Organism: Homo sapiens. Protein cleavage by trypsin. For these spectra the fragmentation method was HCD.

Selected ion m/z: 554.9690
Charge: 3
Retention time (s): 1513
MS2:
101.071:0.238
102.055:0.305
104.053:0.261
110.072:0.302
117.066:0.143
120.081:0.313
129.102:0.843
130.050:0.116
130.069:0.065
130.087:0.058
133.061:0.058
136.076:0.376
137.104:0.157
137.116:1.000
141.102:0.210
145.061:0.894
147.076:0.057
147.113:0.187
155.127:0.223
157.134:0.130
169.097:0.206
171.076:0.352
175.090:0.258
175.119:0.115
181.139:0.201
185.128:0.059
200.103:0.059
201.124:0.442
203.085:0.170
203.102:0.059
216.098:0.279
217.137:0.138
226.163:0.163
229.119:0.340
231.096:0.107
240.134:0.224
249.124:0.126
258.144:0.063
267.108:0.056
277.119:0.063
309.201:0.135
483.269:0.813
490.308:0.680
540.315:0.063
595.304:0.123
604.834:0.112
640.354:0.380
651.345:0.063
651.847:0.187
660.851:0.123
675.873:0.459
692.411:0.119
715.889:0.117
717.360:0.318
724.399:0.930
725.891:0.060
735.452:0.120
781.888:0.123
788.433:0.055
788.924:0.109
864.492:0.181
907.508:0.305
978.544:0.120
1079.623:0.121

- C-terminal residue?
  It is lysine (K).

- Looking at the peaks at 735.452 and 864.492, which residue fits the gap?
  Observed 129.040, residue mass 129.043, matched to glutamate (E).

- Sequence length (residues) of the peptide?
  It has 16 residues.

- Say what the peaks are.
  724.399 = y13 2+; 145.061 = b2; 129.102 = y1-H2O; 483.269 = y13 3+; 675.873 = y12 2+; 640.354 = y11 2+; 136.076 = immonium Y; 102.055 = immonium E; 216.098 = b3; 240.134 = internal-APA; 147.113 = y1; 864.492 = y7; 117.066 = a2; 1079.623 = y9; 735.452 = y6; 715.889 = y13-NH3 2+; 604.834 = y10 2+; 540.315 = y9 2+; 130.087 = y1-NH3; 147.076 = y2-NH3 2+; 788.433 = y15 2+

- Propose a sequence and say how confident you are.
  SGAPAAESKEIVRGYK - 90%